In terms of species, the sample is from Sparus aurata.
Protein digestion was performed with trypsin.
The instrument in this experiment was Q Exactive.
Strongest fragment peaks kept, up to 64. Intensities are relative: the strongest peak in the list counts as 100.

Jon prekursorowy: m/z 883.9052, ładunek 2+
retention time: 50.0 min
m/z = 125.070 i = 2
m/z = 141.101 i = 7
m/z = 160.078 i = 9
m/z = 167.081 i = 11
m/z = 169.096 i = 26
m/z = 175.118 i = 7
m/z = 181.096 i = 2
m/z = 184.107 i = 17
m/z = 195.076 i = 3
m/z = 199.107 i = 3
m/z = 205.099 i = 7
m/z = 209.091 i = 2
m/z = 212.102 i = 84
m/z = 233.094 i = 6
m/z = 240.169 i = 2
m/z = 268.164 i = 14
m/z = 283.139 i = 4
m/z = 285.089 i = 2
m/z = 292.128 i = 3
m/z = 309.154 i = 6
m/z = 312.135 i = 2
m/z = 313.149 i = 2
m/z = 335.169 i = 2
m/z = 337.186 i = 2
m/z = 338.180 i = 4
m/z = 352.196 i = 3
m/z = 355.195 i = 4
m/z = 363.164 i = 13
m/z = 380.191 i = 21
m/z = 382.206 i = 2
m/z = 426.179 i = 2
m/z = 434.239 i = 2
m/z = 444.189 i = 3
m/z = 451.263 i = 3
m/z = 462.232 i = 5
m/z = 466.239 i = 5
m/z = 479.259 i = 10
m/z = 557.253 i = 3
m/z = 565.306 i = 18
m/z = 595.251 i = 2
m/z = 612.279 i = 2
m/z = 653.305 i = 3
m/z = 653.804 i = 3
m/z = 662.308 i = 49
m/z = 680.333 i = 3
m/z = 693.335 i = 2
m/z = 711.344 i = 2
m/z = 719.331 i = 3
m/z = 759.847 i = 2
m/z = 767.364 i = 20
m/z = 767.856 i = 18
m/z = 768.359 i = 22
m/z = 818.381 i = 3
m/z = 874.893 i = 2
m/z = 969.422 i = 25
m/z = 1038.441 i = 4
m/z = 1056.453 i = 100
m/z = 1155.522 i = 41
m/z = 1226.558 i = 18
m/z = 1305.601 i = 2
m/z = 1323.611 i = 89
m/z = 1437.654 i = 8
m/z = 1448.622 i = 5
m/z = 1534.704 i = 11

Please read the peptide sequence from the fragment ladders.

Precursor record: m/z 883.9052 | charge 2+ | neutral mass 1765.796 Da.

The y ladder begins at 19.018 (water plus a proton) and is read from the C-terminus:
y1 175.118: +156.100 = R
y2 338.180: +163.062 = Y
y3 466.239: +128.059 = Q
y4 565.306: +99.067 = V
y5 680.333: +115.027 = D
y6 767.364: +87.031 = S
y8 969.422: +202.058 = perhaps A + M, or D + S (order unknown)
y9 1056.453: +87.031 = S
y10 1155.522: +99.069 = V
y11 1226.558: +71.036 = A
y12 1323.611: +97.053 = P
y13 1437.654: +114.043 = N
y14 1534.704: +97.050 = P
Subtracting the last y ion from MH+: 232.10 = perhaps M + T (order unknown)

Reading the b ions from the N-terminus, with a proton (1.007) as the start:
b2 233.094: +232.087 = perhaps M + T (order unknown)
b4 444.189: +211.095 = perhaps N + P (order unknown)
b6 612.279: +168.090 = perhaps A + P (order unknown)
b7 711.344: +99.065 = V

So far the sequence reads (232.087 Da)PNPAVS(202.058 Da)SDVQYR, with masses in place of the unread parts.

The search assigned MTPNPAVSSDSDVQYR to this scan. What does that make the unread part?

MT accounts for the 232.087 gap (calc. 232.088).
SD accounts for the 202.058 gap (calc. 202.059).
Total: 1765.794 Da calculated, 1765.796 Da from the precursor.

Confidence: 99%
Annotated peaks: {"y1 +R": 175.118, "y2 +Y": 338.180, "y3 +Q": 466.239, "y4 +V": 565.306, "y5 +D": 680.333, "y6 +S": 767.364, "y8 +SD": 969.422, "y9 +S": 1056.453, "y10 +V": 1155.522, "y11 +A": 1226.558, "y12 +P": 1323.611, "y12^2+": 662.308, "y13 +N": 1437.654, "y13^2+": 719.331, "y14 +P": 1534.704, "y14^2+": 767.856, "y15^2+ +T": 818.381, "b2 +MT": 233.094, "b4 +PN": 444.189, "b6 +PA": 612.279, "b7 +V": 711.344, "y9-H2O": 1038.441, "y12-H2O": 1305.601, "y12-H2O^2+": 653.305, "b3-H2O": 312.135, "b4-H2O": 426.179, "b6-NH3": 595.251, "b7-H2O": 693.335, "a2": 205.099, "precursor-H2O^2+": 874.893, "internal PA-CO": 141.101, "internal PA": 169.096, "internal TP-H2O": 181.096, "internal PN-CO": 184.107, "internal TP": 199.107, "internal PN": 212.102, "internal PAV": 268.164, "internal NPA": 283.139, "internal QY": 292.128, "internal PNP": 309.154, "internal TPN": 313.149, "internal PAVS": 355.195, "internal PNPA": 380.191, "internal NPAV": 382.206, "internal PNPAV": 479.259, "internal PAVSSD": 557.253, "y12-H2O^2+ 13C": 653.804, "y14^2+ 13C": 768.359}